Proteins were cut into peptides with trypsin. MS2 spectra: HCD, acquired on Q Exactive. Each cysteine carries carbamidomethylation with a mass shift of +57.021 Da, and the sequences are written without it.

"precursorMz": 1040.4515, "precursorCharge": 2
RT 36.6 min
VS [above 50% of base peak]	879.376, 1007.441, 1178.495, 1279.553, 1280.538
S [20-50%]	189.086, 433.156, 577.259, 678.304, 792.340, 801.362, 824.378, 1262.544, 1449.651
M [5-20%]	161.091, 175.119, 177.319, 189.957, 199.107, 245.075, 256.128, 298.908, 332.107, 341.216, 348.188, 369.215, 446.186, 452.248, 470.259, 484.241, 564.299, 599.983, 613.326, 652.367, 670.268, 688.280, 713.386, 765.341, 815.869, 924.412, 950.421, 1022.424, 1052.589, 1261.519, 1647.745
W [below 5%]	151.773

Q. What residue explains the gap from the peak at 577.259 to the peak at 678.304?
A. Subtraction gives 101.045, which matches the residue mass of threonine (T) (101.048).

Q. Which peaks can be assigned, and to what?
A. 161.091 [a2], 189.086 [b2], 199.107 [int. PT], 245.075 [int. ED], 256.128 [int. PTG], 332.107 [int. SED], 348.188 [y3], 369.215 [int. PTGL], 433.156 [b4], 446.186 [y4-NH3], 470.259 [int. PTGLT], 577.259 [y5], 670.268 [b7-H2O], 678.304 [y6], 688.280 [b7], 792.340 [y7], 801.362 [b8], 815.869 [y17-NH3++], 824.378 [y17++], 879.376 [y8], 950.421 [y9], 1007.441 [y10], 1178.495 [y12], 1261.519 [y13-H2O], 1262.544 [y13-NH3], 1279.553 [y13], 1449.651 [y15], 1647.745 [y17]

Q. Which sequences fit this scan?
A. TSEDPTGLTGNGASNTNDSNK
Estimated confidence: 0.99

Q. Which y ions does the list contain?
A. y3, y5, y6, y7, y8, y9, y10, y12, y13, y15 and y17.

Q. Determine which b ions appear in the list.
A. b2, b4, b7 and b8.

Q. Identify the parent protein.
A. Damage response protein 1 (DAP1, Q12091), residues 14 to 34.

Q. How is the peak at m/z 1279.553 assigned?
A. m/z 1279.553 is identified as y13, representing the last 13 residues (TGNGASNTNDSNK), charge 1+.